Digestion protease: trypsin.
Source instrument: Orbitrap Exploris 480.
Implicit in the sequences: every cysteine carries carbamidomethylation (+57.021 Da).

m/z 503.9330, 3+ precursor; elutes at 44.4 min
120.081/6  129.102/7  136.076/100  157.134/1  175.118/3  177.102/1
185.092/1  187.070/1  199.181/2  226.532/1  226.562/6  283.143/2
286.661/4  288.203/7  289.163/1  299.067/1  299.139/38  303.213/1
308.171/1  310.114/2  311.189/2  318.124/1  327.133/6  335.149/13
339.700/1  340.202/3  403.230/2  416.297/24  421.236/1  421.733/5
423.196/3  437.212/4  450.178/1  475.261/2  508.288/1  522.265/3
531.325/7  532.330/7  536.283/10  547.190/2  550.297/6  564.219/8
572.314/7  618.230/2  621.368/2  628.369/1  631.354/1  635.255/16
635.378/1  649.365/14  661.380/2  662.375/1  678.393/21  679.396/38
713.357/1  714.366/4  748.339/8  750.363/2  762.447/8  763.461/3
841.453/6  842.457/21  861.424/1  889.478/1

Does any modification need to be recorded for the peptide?
No.

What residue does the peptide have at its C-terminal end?
That is arginine (R).

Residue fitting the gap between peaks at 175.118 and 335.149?
Observed difference: 160.031. Matching residue: cysteine (C) with carbamidomethylation. Residue mass: 160.031.

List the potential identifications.
1. LGHEVIIIANDCR 99%

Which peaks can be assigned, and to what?
635.255 = y5; 649.365 = b6; 335.149 = y2; 536.283 = b5; 564.219 = y4; 762.447 = b7; 748.339 = y6; 437.212 = b4; 175.118 = y1; 423.196 = int(GHEV); 621.368 = a6; 618.230 = y5-NH3; 547.190 = y4-NH3; 450.178 = y3; 861.424 = y7; 308.171 = b3; 631.354 = b6-H2O; 508.288 = a5; 318.124 = y2-NH3
Probable second peptide in the scan: YYFDLRK, charge 2, m/z 502.76; its peaks: 303.213 = y2; 327.133 = b2; 416.297 = y3; 531.325 = y4; 678.393 = y5; 841.453 = y6